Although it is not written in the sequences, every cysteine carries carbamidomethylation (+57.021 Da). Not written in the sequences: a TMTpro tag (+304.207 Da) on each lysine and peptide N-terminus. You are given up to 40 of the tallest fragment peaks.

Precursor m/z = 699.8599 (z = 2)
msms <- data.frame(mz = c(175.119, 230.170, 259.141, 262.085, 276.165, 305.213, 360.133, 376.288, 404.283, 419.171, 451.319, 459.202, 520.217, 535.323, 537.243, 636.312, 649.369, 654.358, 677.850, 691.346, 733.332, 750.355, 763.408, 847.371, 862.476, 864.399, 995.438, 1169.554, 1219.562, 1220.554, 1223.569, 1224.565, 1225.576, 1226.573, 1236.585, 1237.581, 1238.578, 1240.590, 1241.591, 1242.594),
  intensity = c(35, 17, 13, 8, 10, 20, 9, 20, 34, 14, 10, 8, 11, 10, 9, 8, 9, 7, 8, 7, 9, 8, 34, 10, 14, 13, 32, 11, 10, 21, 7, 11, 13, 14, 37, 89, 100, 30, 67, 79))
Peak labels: 175.12 (y1), 276.17 (y2), 537.24 (y4), 636.31 (y5), 750.36 (y6), 864.40 (y7), 995.44 (y8), 404.28 (b1), 535.32 (b2), 649.37 (b3), 763.41 (b4), 862.48 (b5), 259.14 (y2-NH3), 419.17 (y3-NH3), 520.22 (y4-NH3), 733.33 (y6-NH3), 847.37 (y7-NH3), 376.29 (a1), 691.35 (p-NH3²⁺), 360.13 (int. MNN), 459.20 (int. MNNV), 305.21 (tag ion)
Best candidate: VMNNVTCTR (0.99)
Modifications: only the fixed ones; Precursor error: -2.0 ppm; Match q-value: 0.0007; Taxon: Homo sapiens; Observed mass: 1397.705 Da; Specificity: one end was not made by the enzyme

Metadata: Sample species: Homo sapiens. Sample conditions: run type: fraction series; material: spinal cord tissue; extract: high-pH reversed-phase peptide fraction; fraction: 86. The digestion used trypsin. Setup: Orbitrap Astral, HCD.